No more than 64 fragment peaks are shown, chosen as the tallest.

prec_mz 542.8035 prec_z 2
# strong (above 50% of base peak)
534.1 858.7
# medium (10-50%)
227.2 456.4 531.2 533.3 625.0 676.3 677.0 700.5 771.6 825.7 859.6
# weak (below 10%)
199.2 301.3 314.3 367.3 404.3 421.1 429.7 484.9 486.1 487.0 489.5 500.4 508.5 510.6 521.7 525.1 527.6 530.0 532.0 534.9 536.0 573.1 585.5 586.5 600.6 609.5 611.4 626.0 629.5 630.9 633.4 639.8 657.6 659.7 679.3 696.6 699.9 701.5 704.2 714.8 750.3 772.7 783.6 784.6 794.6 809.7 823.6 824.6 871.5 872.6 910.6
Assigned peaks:
- y4, 456.4
- y5 +E, 585.5
- y6 +D, 700.5
- y7 +A, 771.6
- y8 +S, 858.7
- b2 +LL, 227.2
- b3 +S, 314.3
- b5 +AD, 500.4
- b6 +E, 629.5
- b9 +PAL, 910.6
- b6-18, 611.4
- precursor-18^2, 534.1
- y5 iso1, 586.5
- y6 iso1, 701.5
- y7 iso1, 772.7
- y8 iso1, 859.6
Putative IDs:
#1 LLSADEPALR (firm)
Elemental formula: C47H81N13O16
Calculated monoisotopic mass: 1083.5924 Da
Precursor mass error: +0.0 ppm
Matched intensity: 53%
Cleavages seen: 6 of 9
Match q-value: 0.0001
Observed mass: 1083.592 Da

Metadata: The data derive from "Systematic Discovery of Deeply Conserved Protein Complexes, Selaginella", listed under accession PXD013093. Source species: Selaginella moellendorffii. The sample: run type: fraction series; material: green tissue; extract: native protein extract, size exclusion chromatography; fraction: SEC fraction 26. Digestion was done with trypsin. Mass spectrometer: Orbitrap Fusion Lumos. Low-resolution MS/MS; allow 0.5 m/z on fragment masses.